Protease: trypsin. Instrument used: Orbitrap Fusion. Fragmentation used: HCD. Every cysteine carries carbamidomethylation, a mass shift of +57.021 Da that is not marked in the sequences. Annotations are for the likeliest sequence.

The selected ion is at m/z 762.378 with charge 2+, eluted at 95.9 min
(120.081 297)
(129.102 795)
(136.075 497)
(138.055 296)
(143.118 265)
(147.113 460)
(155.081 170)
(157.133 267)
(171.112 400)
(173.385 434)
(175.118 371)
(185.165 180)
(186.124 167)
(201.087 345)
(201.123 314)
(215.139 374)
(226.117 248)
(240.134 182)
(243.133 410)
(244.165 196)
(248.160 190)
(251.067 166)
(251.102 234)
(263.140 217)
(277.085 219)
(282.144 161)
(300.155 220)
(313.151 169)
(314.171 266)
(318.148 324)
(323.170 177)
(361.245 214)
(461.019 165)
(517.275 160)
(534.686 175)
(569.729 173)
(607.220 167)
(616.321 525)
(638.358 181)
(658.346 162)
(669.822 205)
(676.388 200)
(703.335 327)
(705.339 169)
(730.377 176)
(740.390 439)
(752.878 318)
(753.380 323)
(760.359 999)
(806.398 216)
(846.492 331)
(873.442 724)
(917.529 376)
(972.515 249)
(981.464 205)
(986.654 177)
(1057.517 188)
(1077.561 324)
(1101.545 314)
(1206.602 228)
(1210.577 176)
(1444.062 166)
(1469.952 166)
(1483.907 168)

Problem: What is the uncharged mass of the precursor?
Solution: Evaluating 2 × (m/z − 1.00728) gives 1522.741 Da.

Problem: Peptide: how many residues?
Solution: 14 residues long.

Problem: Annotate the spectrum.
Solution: 129.10 = y1-H2O, 147.11 = y1, 171.11 = b2, 917.53 = y9, 846.49 = y8, 1077.56 = y10, 318.15 = b3, 143.12 = a2, 1206.60 = y11, 361.25 = y3, 676.39 = y6, 248.16 = y2, 730.38 = p-CH4SO^2+, 607.22 = b5

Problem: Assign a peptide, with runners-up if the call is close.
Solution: AVM(+15.99)ECAGITDVLTK [99%]

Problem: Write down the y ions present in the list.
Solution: y1, y2, y3, y6, y8, y9, y10 and y11.

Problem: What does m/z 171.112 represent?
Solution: m/z: 171.112 | Ion: b2 | Description: the first 2 residues (AV), charge 1+

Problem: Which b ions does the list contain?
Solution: b2, b3 and b5.

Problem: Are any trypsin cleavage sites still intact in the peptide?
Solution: No, none.